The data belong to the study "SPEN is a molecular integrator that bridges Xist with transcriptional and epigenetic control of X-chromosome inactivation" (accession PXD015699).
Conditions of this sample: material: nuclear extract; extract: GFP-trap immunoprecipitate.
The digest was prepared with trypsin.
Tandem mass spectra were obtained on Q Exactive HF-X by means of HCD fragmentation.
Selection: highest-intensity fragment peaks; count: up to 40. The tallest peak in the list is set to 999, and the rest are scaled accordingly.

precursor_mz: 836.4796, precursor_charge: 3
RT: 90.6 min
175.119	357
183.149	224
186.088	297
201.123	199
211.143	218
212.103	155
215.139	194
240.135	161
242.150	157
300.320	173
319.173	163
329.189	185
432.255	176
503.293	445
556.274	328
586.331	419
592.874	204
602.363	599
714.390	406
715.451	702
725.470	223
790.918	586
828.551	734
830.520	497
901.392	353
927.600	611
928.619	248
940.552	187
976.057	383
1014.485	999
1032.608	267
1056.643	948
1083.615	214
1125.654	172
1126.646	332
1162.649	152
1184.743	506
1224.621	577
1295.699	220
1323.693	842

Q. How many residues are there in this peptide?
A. Residue count: 23.

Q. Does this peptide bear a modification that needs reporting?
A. Nope.

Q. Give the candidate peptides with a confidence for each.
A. EEATRQGELPLVKEVLLVALGSR
Certainty: secure, 99%
Competing matches: none in contention

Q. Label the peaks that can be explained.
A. {"b9": 1014.485, "y10": 1056.643, "b12": 1323.693, "y7": 715.451, "y9": 927.600, "y6": 602.363, "b14 2+": 790.918, "b11": 1224.621, "y11": 1184.743, "y5": 503.293, "y1": 175.119, "b10 2+": 556.274, "QG internal": 186.088, "LP-CO internal": 183.149, "a12": 1295.699, "LP internal": 211.143, "y11 2+": 592.874, "y4": 432.255, "y3": 319.173, "ALG internal": 242.150}

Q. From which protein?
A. Cleavage and polyadenylation specificity factor subunit 1 (Cpsf1, Q9EPU4), residues 833 to 855.

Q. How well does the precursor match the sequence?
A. m/z calculated: 836.4779. Resulting error: +2.0 ppm.

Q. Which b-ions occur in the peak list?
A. b9, b10, b11, b12 and b14.

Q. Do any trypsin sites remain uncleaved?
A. Uncut after R5 and K13; total 2.